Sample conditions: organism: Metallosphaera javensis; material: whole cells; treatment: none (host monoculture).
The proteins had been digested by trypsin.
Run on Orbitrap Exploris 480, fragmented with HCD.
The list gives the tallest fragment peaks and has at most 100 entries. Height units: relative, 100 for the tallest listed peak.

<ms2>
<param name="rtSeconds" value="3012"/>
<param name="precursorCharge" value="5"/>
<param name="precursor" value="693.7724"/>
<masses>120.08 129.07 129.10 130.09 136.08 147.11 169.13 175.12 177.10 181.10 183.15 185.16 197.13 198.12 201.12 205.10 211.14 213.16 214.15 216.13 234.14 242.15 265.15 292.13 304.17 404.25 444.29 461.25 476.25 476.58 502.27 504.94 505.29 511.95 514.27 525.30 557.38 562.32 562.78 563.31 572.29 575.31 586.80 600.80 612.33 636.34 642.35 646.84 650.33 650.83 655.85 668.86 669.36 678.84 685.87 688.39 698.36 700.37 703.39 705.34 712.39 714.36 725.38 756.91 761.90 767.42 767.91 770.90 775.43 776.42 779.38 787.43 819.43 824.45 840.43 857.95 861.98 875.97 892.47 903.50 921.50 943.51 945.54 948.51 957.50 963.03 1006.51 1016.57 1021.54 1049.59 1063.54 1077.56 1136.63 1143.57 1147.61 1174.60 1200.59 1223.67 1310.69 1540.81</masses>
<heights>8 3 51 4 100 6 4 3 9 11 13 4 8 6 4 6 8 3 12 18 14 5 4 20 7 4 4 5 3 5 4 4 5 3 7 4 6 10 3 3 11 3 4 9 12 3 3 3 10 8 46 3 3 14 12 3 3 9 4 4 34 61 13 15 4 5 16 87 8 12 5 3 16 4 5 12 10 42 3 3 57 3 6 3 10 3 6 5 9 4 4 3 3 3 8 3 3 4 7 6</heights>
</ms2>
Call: GFVVSHAHLDHVGALPIYQISSSKPVYGTGISK
Chance of being right: 99%
Modifications: none; Chemical formula: C159H246N42O45; Theoretical neutral mass: 3463.8252 Da; Matched intensity: 79%; Bond coverage: 24 of 32; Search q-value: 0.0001; Residues whose order the peaks leave open: G1-F2, V4-A7, H8-L9, D10-H11, G28-T29, G30-I31
What each peak is:
136.08 → imm(Y)
770.90 → b15²⁺
714.36 → b14²⁺
921.50 → y9
129.10 → y1-H2O
655.85 → y13²⁺
875.97 → b17²⁺
712.39 → y14²⁺
292.13 → internal YQ
216.13 → y2-H2O
767.91 → y15-NH3²⁺
819.43 → b16²⁺
678.84 → b13²⁺
234.14 → y2
725.38 → y7
183.15 → internal LP-CO
776.42 → y15²⁺
857.95 → y16²⁺
214.15 → internal QI-CO
650.33 → b12²⁺
562.32 → y6
957.50 → b18²⁺
177.10 → a2
600.80 → b11²⁺
1021.54 → b19²⁺
120.08 → imm(F)
197.13 → internal PV
211.14 → internal LP
1310.69 → y13
514.27 → b15³⁺
304.17 → b3
1540.81 → b15
147.11 → y1
205.10 → b2
767.42 → y15-H2O²⁺
242.15 → internal QI
476.58 → b14³⁺
461.25 → y9²⁺
502.27 → internal PIYQ
404.25 → y4
169.13 → internal PV-CO
761.90 → b15-H2O²⁺
1223.67 → y12
201.12 → internal IS
525.30 → y10²⁺
703.39 → y14-H2O²⁺
824.45 → y8
130.09 → y1-NH3
1049.59 → y10
646.84 → y13-H2O²⁺
903.50 → y9-H2O
698.36 → b7
1136.63 → y11
129.07 → internal GA
963.03 → y18²⁺
1200.59 → b11
642.35 → y18³⁺
948.51 → b9